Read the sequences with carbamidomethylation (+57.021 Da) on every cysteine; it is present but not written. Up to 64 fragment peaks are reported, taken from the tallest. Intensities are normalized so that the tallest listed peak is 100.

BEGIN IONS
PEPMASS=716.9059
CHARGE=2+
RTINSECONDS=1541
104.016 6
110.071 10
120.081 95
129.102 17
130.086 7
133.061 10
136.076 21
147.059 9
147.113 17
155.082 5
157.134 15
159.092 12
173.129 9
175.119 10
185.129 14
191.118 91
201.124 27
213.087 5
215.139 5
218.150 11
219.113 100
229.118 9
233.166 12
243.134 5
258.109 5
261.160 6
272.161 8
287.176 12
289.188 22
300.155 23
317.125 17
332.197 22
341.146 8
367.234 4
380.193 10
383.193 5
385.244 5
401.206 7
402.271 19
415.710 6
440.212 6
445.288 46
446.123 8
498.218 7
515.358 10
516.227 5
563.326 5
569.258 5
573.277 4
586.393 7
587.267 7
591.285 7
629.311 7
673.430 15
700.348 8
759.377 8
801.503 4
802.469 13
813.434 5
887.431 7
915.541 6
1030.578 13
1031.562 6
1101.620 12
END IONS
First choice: AFIADLESALLAAK (confidence 99%)
PTMs: none | Monoisotopic mass: 1431.7973 Da | Error: -0.1 ppm | Explained intensity: 66% | Cleavages seen: 11 of 13 | Precursor neutral mass: 1431.797 Da | Stretches of unproven order: A1-F2, D5-L6
Assigned peaks: 120.081 [immonium F] | 129.102 [y1-H2O] | 130.086 [y1-NH3] | 147.113 [y1] | 157.134 [IA-CO internal] | 185.129 [IA internal] | 191.118 [a2] | 201.124 [y2-NH3] | 215.139 [LE-CO internal] | 218.150 [y2] | 219.113 [b2] | 229.118 [DL internal] | 233.166 [FI-CO internal] | 243.134 [LE internal] | 261.160 [FI internal] | 272.161 [y3-NH3] | 289.188 [y3] | 300.155 [IAD internal] | 332.197 [b3] | 385.244 [y4-NH3] | 401.206 [LESA internal] | 402.271 [y4] | 515.358 [y5] | 586.393 [y6] | 673.430 [y7] | 802.469 [y8] | 1030.578 [y10] | 1101.620 [y11]

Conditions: The digest was prepared with trypsin. How were the spectra acquired? On Q Exactive, using HCD.